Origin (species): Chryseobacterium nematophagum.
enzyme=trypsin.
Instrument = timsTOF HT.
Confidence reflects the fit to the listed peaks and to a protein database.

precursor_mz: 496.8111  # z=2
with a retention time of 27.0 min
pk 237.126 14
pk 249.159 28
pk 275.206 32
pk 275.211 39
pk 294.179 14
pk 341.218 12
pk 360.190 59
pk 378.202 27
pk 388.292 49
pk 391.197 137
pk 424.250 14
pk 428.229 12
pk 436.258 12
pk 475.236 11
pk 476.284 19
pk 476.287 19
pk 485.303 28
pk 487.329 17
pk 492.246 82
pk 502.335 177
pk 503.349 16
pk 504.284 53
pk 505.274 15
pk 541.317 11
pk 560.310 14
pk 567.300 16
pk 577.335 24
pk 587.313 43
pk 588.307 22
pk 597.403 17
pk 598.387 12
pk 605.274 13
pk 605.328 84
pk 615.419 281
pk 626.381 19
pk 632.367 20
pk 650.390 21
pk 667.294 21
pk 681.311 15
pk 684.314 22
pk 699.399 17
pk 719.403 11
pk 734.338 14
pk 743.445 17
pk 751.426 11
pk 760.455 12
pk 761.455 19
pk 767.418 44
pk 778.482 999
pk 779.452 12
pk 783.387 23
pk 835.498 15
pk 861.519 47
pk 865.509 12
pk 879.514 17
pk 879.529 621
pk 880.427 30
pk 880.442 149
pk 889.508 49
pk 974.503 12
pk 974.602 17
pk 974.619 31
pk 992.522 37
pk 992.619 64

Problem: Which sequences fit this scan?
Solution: LTYINIKK [near certain, 99%]

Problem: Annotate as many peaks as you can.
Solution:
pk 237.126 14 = unassigned
pk 249.159 28 = unassigned
pk 275.206 32 = y2
pk 275.211 39 = unassigned
pk 294.179 14 = unassigned
pk 341.218 12 = int INI
pk 360.190 59 = b3-H2O
pk 378.202 27 = b3
pk 388.292 49 = y3
pk 391.197 137 = int YIN
pk 424.250 14 = unassigned
pk 428.229 12 = unassigned
pk 436.258 12 = unassigned
pk 475.236 11 = unassigned
pk 476.284 19 = unassigned
pk 476.287 19 = unassigned
pk 485.303 28 = y4-NH3
pk 487.329 17 = unassigned
pk 492.246 82 = int TYIN
pk 502.335 177 = y4
pk 503.349 16 = unassigned
pk 504.284 53 = int YINI
pk 505.274 15 = unassigned
pk 541.317 11 = unassigned
pk 560.310 14 = unassigned
pk 567.300 16 = unassigned
pk 577.335 24 = a5
pk 587.313 43 = b5-H2O
pk 588.307 22 = b5-NH3
pk 597.403 17 = unassigned
pk 598.387 12 = y5-NH3
pk 605.274 13 = unassigned
pk 605.328 84 = b5
pk 615.419 281 = y5
pk 626.381 19 = unassigned
pk 632.367 20 = unassigned
pk 650.390 21 = unassigned
pk 667.294 21 = unassigned
pk 681.311 15 = unassigned
pk 684.314 22 = unassigned
pk 699.399 17 = unassigned
pk 719.403 11 = unassigned
pk 734.338 14 = unassigned
pk 743.445 17 = unassigned
pk 751.426 11 = unassigned
pk 760.455 12 = unassigned
pk 761.455 19 = y6-NH3
pk 767.418 44 = unassigned
pk 778.482 999 = y6
pk 779.452 12 = unassigned
pk 783.387 23 = unassigned
pk 835.498 15 = unassigned
pk 861.519 47 = y7-H2O
pk 865.509 12 = unassigned
pk 879.514 17 = unassigned
pk 879.529 621 = y7
pk 880.427 30 = unassigned
pk 880.442 149 = unassigned
pk 889.508 49 = unassigned
pk 974.503 12 = unassigned
pk 974.602 17 = unassigned
pk 974.619 31 = unassigned
pk 992.522 37 = unassigned
pk 992.619 64 = precursor

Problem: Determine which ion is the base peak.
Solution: m/z 778.482 = y6; the last 6 residues (YINIKK), charge 1+.

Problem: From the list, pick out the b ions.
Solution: b3 and b5.